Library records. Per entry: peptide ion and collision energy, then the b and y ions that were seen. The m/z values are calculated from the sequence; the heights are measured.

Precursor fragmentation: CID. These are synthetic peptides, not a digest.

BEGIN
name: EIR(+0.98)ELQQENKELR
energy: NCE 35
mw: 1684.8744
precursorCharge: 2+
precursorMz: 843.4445
m/z (Th);Intensity;ion
1511.770;8;b12
1443.755;2;y11
1398.686;25;b11
1286.670;81;y10
1269.643;12;b10
1157.627;54;y9
1141.548;5;b9
1044.543;63;y8
1027.505;20;b8
916.485;54;y7
898.463;6;b7
788.426;29;y6
778.923;15;y12++
770.404;10;b6
722.381;35;y11++
699.847;2;b11++
659.383;43;y5
643.839;100;y10++
642.346;5;b5
635.325;17;b10++
579.317;10;y9++
571.278;2;b9++
545.341;16;y4
529.262;6;b4
514.256;4;b8++
449.735;1;b7++
417.246;23;y3
400.219;4;b3
288.203;44;y2
END

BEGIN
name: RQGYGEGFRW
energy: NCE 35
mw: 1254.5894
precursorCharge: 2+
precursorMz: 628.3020
m/z (Th);Intensity;ion
1099.496;29;y9
971.437;21;y8
914.416;7;y7
895.406;43;b8
748.337;21;b7
691.316;100;b6
565.288;100;y4
562.273;14;b5
550.251;7;y9++
526.257;100;b9++
508.267;14;y3
505.252;21;b4
361.198;7;y2
END

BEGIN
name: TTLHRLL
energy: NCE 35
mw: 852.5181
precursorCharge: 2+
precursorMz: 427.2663
m/z (Th);Intensity;ion
752.478;2;y6
722.431;16;b6
651.430;65;y5
609.347;11;b5
538.346;81;y4
453.246;8;b4
401.287;33;y3
376.742;30;y6++
361.719;51;b6++
326.219;100;y5++
316.187;5;b3
305.177;10;b5++
269.677;23;y4++
245.186;5;y2
227.126;2;b4++
203.103;20;b2
132.102;5;y1
END